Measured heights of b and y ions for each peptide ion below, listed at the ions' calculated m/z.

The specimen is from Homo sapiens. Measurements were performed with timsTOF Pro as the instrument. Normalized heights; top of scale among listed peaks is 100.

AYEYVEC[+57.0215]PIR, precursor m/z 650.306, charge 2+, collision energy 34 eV
m/z 235.11; abundance 27.6; ion b(2)
m/z 364.15; abundance 57.3; ion b(3)
m/z 385.26; abundance 50.5; ion y(3)
m/z 527.21; abundance 88.5; ion b(4)
m/z 545.29; abundance 58.8; ion y(4)
m/z 674.33; abundance 100.0; ion y(5)
m/z 755.32; abundance 42.2; ion b(6)
m/z 773.40; abundance 94.3; ion y(6)
m/z 936.46; abundance 80.7; ion y(7)
m/z 1065.50; abundance 60.4; ion y(8)
m/z 1125.49; abundance 24.5; ion b(9)

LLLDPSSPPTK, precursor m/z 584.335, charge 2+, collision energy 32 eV
m/z 227.18; abundance 90.8; ion b(2)
m/z 340.26; abundance 31.7; ion b(3)
m/z 345.21; abundance 50.4; ion y(3)
m/z 442.27; abundance 100.0; ion y(4)
m/z 455.29; abundance 55.8; ion b(4)
m/z 529.30; abundance 62.1; ion y(5)
m/z 552.34; abundance 60.8; ion b(5)
m/z 616.33; abundance 64.6; ion y(6)
m/z 713.38; abundance 79.2; ion y(7)
m/z 828.41; abundance 29.6; ion y(8)
m/z 941.49; abundance 48.8; ion y(9)
m/z 1054.58; abundance 34.2; ion y(10)

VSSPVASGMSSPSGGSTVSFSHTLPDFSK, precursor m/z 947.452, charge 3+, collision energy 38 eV
m/z 470.26; abundance 35.5; ion b(5)
m/z 496.24; abundance 45.5; ion y(4)
m/z 541.30; abundance 61.1; ion b(6)
m/z 593.29; abundance 54.5; ion y(5)
m/z 628.33; abundance 63.6; ion b(7)
m/z 807.42; abundance 37.2; ion y(7)
m/z 816.39; abundance 40.5; ion b(9)
m/z 903.42; abundance 19.8; ion b(10)
m/z 925.95; abundance 100.0; ion y(18)++
m/z 969.47; abundance 69.4; ion y(19)++
m/z 990.46; abundance 67.8; ion b(11)
m/z 1012.98; abundance 96.7; ion y(20)++
m/z 1031.52; abundance 19.0; ion y(9)
m/z 1078.50; abundance 49.6; ion y(21)++
m/z 1107.01; abundance 74.4; ion y(22)++
m/z 1124.53; abundance 21.5; ion b(24)++
m/z 1186.05; abundance 71.1; ion y(24)++
m/z 1265.62; abundance 68.6; ion y(11)

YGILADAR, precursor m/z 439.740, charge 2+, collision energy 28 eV
m/z 246.16; abundance 45.3; ion y(2)
m/z 361.18; abundance 41.0; ion y(3)
m/z 432.22; abundance 56.1; ion y(4)
m/z 545.30; abundance 100.0; ion y(5)
m/z 633.32; abundance 14.4; ion b(6)
m/z 658.39; abundance 26.6; ion y(6)
m/z 715.41; abundance 96.0; ion y(7)

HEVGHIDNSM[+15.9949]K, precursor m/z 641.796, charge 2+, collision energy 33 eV
m/z 267.11; abundance 47.6; ion b(2)
m/z 560.26; abundance 66.0; ion b(5)
m/z 610.25; abundance 85.4; ion y(5)
m/z 673.34; abundance 100.0; ion b(6)
m/z 1016.48; abundance 80.6; ion y(9)
m/z 1136.48; abundance 69.9; ion b(10)

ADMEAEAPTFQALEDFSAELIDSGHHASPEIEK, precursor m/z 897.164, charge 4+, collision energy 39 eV
m/z 318.11; abundance 38.6; ion b(3)
m/z 387.21; abundance 57.2; ion y(7)++
m/z 447.15; abundance 51.0; ion b(4)
m/z 518.19; abundance 95.8; ion b(5)
m/z 518.28; abundance 52.4; ion y(4)
m/z 524.26; abundance 67.6; ion y(9)++
m/z 615.33; abundance 62.7; ion y(5)
m/z 647.23; abundance 41.4; ion b(6)
m/z 653.80; abundance 97.9; ion y(12)++
m/z 702.37; abundance 62.1; ion y(6)
m/z 710.35; abundance 48.3; ion y(13)++
m/z 718.27; abundance 46.2; ion b(7)
m/z 766.89; abundance 71.0; ion y(14)++
m/z 773.40; abundance 41.4; ion y(7)
m/z 815.32; abundance 43.5; ion b(8)
m/z 831.41; abundance 100.0; ion y(15)++
m/z 866.93; abundance 57.9; ion y(16)++
m/z 910.44; abundance 57.2; ion y(17)++
m/z 910.46; abundance 70.4; ion y(8)
m/z 916.37; abundance 71.7; ion b(9)
m/z 1041.49; abundance 77.9; ion y(19)++
m/z 1047.52; abundance 31.0; ion y(9)
m/z 1106.01; abundance 49.7; ion y(20)++
m/z 1162.56; abundance 31.0; ion y(21)++
m/z 1198.07; abundance 73.8; ion y(22)++
m/z 1262.10; abundance 52.4; ion y(23)++
m/z 1306.60; abundance 59.3; ion y(12)
m/z 1338.59; abundance 6.9; ion b(25)++
m/z 1434.69; abundance 45.5; ion y(26)++
m/z 1532.77; abundance 22.8; ion y(14)
m/z 1634.77; abundance 71.0; ion y(30)++

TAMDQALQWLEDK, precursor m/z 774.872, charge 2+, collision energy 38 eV
m/z 262.14; abundance 38.8; ion y(2)
m/z 391.18; abundance 34.9; ion y(3)
m/z 419.16; abundance 24.8; ion b(4)
m/z 504.27; abundance 33.7; ion y(4)
m/z 547.22; abundance 56.2; ion b(5)
m/z 618.26; abundance 22.1; ion b(6)
m/z 690.35; abundance 32.2; ion y(5)
m/z 731.34; abundance 20.5; ion b(7)
m/z 818.40; abundance 100.0; ion y(6)
m/z 859.40; abundance 20.9; ion b(8)
m/z 931.49; abundance 43.4; ion y(7)
m/z 1002.53; abundance 23.6; ion y(8)
m/z 1045.48; abundance 20.5; ion b(9)
m/z 1130.58; abundance 27.1; ion y(9)
m/z 1245.61; abundance 27.1; ion y(10)

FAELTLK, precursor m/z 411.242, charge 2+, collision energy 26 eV
m/z 260.20; abundance 100.0; ion y(2)
m/z 361.24; abundance 73.5; ion y(3)
m/z 474.33; abundance 45.5; ion y(4)
m/z 603.37; abundance 42.4; ion y(5)
m/z 674.41; abundance 97.7; ion y(6)

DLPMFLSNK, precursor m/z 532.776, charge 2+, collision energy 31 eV
m/z 261.16; abundance 100.0; ion y(2)
m/z 348.19; abundance 69.4; ion y(3)
m/z 461.27; abundance 98.2; ion y(4)
m/z 608.34; abundance 47.8; ion y(5)
m/z 739.38; abundance 61.3; ion y(6)
m/z 836.43; abundance 47.8; ion y(7)